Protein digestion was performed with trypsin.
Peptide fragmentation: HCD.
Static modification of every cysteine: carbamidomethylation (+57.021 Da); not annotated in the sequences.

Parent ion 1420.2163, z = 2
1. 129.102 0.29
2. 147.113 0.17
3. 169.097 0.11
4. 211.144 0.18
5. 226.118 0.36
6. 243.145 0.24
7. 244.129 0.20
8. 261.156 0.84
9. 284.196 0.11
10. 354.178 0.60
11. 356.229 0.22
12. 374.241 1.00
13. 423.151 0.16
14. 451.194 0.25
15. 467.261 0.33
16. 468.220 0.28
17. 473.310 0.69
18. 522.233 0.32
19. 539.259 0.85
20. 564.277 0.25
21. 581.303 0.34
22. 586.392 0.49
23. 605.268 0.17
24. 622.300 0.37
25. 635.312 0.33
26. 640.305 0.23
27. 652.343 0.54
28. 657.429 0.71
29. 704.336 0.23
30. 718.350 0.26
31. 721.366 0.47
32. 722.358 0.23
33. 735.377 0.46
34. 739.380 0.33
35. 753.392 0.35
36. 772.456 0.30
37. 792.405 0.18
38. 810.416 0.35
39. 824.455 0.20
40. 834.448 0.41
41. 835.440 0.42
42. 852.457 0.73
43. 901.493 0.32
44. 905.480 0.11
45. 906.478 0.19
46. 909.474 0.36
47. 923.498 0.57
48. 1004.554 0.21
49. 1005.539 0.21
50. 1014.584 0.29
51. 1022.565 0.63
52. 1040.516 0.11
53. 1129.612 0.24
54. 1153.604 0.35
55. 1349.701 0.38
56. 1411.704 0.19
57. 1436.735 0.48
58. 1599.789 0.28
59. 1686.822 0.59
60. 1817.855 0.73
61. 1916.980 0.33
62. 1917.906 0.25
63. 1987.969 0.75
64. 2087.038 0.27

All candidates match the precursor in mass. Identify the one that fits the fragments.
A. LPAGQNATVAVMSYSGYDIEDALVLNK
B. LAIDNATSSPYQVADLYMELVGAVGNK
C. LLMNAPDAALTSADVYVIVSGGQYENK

The answer is A. In terms of matched b and y ions, the counts are 26 for A, 2 for B and 2 for C.

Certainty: firm
Interpreted peaks: y1 (147.113), y2 (261.156), y3 (374.241), y4 (473.310), y5 (586.392), y6 (657.429), y7 (772.456), y8 (901.493), y9 (1014.584), y10 (1129.612), y12 (1349.701), y13 (1436.735), y14 (1599.789), y15 (1686.822), y16 (1817.855), y18 (1987.969), y19 (2087.038), b2 (211.144), b5 (467.261), b6 (581.303), b7 (652.343), b8 (753.392), b9 (852.457), b10 (923.498), b11 (1022.565), b12 (1153.604), y1-H2O (129.102), y2-H2O (243.145), y2-NH3 (244.129), y3-H2O (356.229), b6-NH3 (564.277), b7-NH3 (635.312), b8-H2O (735.377), b9-H2O (834.448), b10-H2O (905.480), b11-H2O (1004.554), b11-NH3 (1005.539), precursor-NH3(2+) (1411.704), int PA (169.097), int PAG (226.118), int ALV (284.196), int PAGQ (354.178), int SGYD (423.151), int PAGQN (468.220), int PAGQNA (539.259)